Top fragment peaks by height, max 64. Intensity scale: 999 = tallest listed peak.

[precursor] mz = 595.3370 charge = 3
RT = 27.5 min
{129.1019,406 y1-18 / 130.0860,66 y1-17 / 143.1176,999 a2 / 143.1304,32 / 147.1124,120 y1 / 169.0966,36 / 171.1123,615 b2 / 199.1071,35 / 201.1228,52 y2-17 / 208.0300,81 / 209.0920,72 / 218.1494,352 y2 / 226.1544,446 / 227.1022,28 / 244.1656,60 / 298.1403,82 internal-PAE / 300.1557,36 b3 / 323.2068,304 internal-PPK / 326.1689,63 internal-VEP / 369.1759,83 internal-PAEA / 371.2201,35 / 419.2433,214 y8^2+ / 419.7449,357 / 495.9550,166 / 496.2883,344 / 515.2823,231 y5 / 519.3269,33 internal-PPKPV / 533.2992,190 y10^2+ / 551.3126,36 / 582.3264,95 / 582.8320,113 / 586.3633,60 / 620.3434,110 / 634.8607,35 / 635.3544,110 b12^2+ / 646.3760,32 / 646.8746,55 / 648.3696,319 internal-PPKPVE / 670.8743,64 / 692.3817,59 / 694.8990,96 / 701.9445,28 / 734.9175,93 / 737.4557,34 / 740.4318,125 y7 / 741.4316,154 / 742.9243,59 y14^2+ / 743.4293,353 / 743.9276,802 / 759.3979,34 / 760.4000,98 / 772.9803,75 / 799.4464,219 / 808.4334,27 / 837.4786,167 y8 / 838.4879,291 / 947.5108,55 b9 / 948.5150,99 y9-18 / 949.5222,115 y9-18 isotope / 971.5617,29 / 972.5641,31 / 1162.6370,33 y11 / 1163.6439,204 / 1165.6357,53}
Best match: AVEPPKPVEPPKPAEAK
Estimated probability: 99%
Modified residues: none | Elemental formula: C82H134N20O24 | Precursor mass error: +0.7 ppm | Bond coverage: 9 of 16 | Measured neutral mass: 1782.989 Da

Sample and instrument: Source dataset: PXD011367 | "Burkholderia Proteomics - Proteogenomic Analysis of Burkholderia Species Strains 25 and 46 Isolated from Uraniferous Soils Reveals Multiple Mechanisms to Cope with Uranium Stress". Source species: Burkholderia sp. H5.7(2011). Conditions of this sample: strain: SRS-46; genome: SAMN08567954; material: cells; treatment: untreated (no uranium); dose: 0 µM uranium; time: 1 day; medium: 4 M medium with 0.04% yeast extract. Proteolytic enzyme: trypsin. Mass spectrometer: Q Exactive.